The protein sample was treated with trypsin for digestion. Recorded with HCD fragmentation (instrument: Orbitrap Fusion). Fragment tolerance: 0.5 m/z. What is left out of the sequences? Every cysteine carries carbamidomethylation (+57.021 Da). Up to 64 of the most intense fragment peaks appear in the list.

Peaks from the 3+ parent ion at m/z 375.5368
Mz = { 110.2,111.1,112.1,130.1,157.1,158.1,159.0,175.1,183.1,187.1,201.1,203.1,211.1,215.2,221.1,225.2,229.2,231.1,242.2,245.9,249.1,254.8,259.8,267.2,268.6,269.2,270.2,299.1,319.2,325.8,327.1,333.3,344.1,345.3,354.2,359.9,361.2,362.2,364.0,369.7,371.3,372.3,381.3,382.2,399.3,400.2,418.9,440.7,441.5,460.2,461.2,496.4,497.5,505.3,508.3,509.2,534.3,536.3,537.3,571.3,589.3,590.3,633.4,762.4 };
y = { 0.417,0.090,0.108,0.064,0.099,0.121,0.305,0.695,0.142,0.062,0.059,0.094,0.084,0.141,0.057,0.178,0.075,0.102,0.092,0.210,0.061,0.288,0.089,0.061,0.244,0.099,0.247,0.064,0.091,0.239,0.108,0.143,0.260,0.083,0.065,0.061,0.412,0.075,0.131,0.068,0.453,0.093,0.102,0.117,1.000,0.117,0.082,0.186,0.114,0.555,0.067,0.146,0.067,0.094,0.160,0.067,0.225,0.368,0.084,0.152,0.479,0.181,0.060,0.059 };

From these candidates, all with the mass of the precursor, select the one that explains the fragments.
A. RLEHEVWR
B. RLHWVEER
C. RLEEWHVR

Selected: A, RLEHEVWR.

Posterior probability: 99%
Fragment matches: 110.2 Imm-H, 157.1 y1-18, 158.1 y1-17, 159.0 Imm-W, 175.1 y1, 242.2 a2, 259.8 b4-18^2, 268.6 b4^2, 270.2 b2, 333.3 b5^2, 361.2 y2, 362.2 y2 M+1, 364.0 y5^2, 369.7 prec-18^3, 371.3 a3, 382.2 b3-17, 399.3 b3, 400.2 b3 M+1, 460.2 y3, 461.2 y3 M+1, 536.3 b4, 537.3 b4 M+1, 589.3 y4, 590.3 y4 M+1